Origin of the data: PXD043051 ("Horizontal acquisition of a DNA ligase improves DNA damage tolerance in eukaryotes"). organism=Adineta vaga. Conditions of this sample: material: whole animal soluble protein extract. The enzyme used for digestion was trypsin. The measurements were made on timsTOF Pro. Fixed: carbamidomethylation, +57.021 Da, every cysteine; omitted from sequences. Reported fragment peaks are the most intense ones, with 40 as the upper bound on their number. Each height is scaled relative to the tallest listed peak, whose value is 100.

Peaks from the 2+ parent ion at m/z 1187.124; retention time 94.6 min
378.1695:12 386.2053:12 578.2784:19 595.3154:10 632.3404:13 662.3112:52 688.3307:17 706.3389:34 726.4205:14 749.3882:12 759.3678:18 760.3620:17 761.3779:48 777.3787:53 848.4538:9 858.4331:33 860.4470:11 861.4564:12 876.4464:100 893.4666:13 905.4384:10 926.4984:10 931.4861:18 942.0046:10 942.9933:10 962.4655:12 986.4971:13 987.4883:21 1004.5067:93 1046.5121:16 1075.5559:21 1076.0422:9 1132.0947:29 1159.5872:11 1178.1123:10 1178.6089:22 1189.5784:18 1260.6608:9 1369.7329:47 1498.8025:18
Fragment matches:
m/z 662.3112: y6
m/z 761.3779: y7
m/z 860.4470: y8
m/z 931.4861: y9
m/z 1046.5121: y10
m/z 1159.5872: y11
m/z 1369.7329: y13
m/z 942.0046: y18++
m/z 378.1695: b3
m/z 578.2784: b5
m/z 706.3389: b6
m/z 777.3787: b7
m/z 876.4464: b8
m/z 1004.5067: b9
m/z 688.3307: b6-H2O
m/z 759.3678: b7-H2O
m/z 858.4331: b8-H2O
m/z 986.4971: b9-H2O
m/z 987.4883: b9-NH3
m/z 749.3882: a7
m/z 848.4538: a8
m/z 1178.1123: p-H2O++
m/z 1178.6089: p-NH3++
m/z 386.2053: int. SQAV
m/z 861.4564: y8 13C
Peptide: FTELSQAVQPLLDAVVTEDAAR
Conf.: 99%
PTMs: none
Monoisotopic mass: 2372.2224 Da
Bond coverage: 13 of 21
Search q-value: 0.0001